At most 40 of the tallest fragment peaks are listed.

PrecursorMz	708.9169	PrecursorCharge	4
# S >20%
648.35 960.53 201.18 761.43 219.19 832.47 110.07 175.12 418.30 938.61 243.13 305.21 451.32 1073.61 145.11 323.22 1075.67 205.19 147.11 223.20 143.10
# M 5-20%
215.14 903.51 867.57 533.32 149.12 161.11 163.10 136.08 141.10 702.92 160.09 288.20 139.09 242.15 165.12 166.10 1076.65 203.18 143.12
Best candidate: (+304.21)-IDDLAAGLLELSELHAFK(+304.21)LR, probability 99%
Elemental formula: C115[13C]14H214N32[15N]2O36
Calculated mass: 2831.6370 Da
Error: +0.5 ppm
Bonds covered: 14 of 19
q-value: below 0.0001
Protein match: Hemoglobin, alpha embryonic 5 (A0A3Q1EWQ7)
Neutral mass: 2831.638 Da
Fragment annotation:
b3	648.35
b7	960.53
b4	761.43
b5	832.47
imm. H	110.07
y1	175.12
b1	418.30
y5	938.61
int(LE)	243.13
cleaved tag	305.21
b8	1073.61
y6	1075.67
int(LE-CO)	215.14
b6	903.51
y4	867.57
b2	533.32
y9^2	702.92
y2	288.20
int(AGL)	242.15

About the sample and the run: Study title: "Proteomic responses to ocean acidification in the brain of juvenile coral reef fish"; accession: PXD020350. The sample comes from Acanthochromis polyacanthus. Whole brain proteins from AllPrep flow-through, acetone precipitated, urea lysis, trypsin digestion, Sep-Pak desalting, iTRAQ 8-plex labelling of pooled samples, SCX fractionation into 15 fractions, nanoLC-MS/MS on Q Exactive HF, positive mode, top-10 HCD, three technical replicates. Recorded for this sample: material: whole brain; time: juvenile, 5 weeks old; extract: protein, tryptic peptides, SCX fractionated; mixed channels: control and elevated CO2 (short-term, long-term, inter-generational) for sensitive and tolerant parental phenotypes. Digestion was done with trypsin. Instrument: Q Exactive HF.